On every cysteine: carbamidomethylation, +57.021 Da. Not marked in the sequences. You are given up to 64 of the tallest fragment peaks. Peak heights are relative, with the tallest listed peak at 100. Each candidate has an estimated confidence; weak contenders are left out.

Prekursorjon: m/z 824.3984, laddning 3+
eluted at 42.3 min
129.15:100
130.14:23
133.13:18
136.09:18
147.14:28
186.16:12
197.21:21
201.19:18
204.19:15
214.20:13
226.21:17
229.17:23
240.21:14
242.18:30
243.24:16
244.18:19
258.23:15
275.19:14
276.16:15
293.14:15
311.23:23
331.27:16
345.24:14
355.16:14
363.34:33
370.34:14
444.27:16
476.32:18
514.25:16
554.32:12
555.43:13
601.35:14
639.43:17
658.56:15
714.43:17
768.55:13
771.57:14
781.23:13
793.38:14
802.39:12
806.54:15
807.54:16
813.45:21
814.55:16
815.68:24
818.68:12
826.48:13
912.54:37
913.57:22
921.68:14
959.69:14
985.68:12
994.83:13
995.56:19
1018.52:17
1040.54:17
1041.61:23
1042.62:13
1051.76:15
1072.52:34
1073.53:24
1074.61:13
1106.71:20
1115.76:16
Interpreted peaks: 147.14 (y1 +K), 276.16 (y2 +E), 363.34 (y3 +S), 476.32 (y4 +L), 639.43 (y5 +Y), 768.55 (y6 +E), 1072.52 (y9 +CGS), 658.56 (y11++ +DK), 959.69 (y16++), 1051.76 (y18++ +IA), 1115.76 (y19++ +Q), 242.18 (b2 +KL), 370.34 (b3 +Q), 554.32 (b5 +IA), 714.43 (b6 +C), 813.45 (b7 +V), 1041.61 (b9 +VE), 129.15 (y1-H2O), 258.23 (y2-H2O), 345.24 (y3-H2O), 214.20 (a2), 771.57 (b13-H2O++ or y13-H2O++), 912.54 (b8 or y8), 818.68 (p-H2O+++), 136.09 (immonium Y), 1042.62 (b9 M+1), 1073.53 (y9 M+1)
Sequence: KLQIACVVEDDKCGSEYLSEK
Est. probability: 0.99
Molecular formula: C104H171N27O38S2; Theoretical neutral mass: 2470.1720 Da; Precursor mass error: +0.6 ppm; Explained intensity: 49%; Bonds covered: 14 of 20; From protein: Elongation factor 1-beta (A0A913X6E9); Residues: 187-207

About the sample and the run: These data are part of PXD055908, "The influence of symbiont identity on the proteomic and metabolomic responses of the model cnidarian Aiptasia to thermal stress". Sampled organism(s): Exaiptasia diaphana. Experimental condition: material: host tissue fraction (symbionts removed). Proteins were subjected to digestion with trypsin. Setup: Orbitrap Fusion Lumos, HCD. The fragment scans are low resolution (about ±0.5 m/z).